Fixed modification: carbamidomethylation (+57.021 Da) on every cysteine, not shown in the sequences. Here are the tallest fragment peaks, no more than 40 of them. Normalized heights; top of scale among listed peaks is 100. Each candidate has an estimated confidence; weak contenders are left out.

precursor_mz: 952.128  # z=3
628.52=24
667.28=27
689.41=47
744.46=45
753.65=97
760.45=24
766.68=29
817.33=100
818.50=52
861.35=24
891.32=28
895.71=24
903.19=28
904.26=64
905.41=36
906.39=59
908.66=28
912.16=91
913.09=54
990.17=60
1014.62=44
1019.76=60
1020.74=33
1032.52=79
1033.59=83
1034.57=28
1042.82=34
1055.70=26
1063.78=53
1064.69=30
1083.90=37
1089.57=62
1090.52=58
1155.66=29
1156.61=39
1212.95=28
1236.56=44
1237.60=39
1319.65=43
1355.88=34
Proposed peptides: unassigned
Precursor neutral mass: 2853.362 Da

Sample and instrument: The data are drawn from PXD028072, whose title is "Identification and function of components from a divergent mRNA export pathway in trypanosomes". The sample comes from Trypanosoma cruzi Dm28c. Recorded for this sample: strain: Dm28c; treatment: pull-down bait TcSub2. The peptides result from digestion with trypsin. Acquisition instrument: LTQ Orbitrap XL ETD. Low-resolution MS/MS; allow 0.5 m/z on fragment masses.